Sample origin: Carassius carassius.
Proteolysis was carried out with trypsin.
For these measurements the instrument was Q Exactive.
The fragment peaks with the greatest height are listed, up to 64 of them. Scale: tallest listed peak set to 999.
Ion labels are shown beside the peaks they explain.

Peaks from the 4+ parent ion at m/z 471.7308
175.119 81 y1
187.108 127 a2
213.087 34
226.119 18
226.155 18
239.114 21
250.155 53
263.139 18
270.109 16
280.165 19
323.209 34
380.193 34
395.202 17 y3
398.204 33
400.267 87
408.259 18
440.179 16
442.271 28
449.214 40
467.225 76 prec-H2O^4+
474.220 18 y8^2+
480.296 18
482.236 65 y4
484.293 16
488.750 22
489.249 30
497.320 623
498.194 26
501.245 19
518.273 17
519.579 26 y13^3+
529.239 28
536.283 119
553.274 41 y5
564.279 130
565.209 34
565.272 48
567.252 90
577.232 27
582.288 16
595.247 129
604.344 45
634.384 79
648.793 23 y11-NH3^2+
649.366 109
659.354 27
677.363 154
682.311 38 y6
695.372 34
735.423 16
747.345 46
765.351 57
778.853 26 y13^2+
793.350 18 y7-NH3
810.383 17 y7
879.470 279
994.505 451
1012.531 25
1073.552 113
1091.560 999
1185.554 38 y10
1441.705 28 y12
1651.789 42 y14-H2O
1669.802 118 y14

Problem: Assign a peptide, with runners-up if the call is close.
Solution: DVIDKQHTHQEASYGR
Certainty: 0.99
Next best: none

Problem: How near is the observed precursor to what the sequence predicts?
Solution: m/z calculated: 471.7303. Resulting error: +1.0 ppm.

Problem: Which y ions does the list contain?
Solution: y1, y3, y4, y5, y6, y7, y8, y10, y12, y13 and y14.

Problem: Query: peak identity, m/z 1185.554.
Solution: The peak at m/z 1185.554 is assigned to y10, which represents the last 10 residues (HTHQEASYGR), charge 1+.

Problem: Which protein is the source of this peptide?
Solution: Unconventional myosin-Id (myo1d, A0A6P6QFJ5, Carassius auratus), residues 325 to 340; the same sequence is also encoded elsewhere (other genes: 1).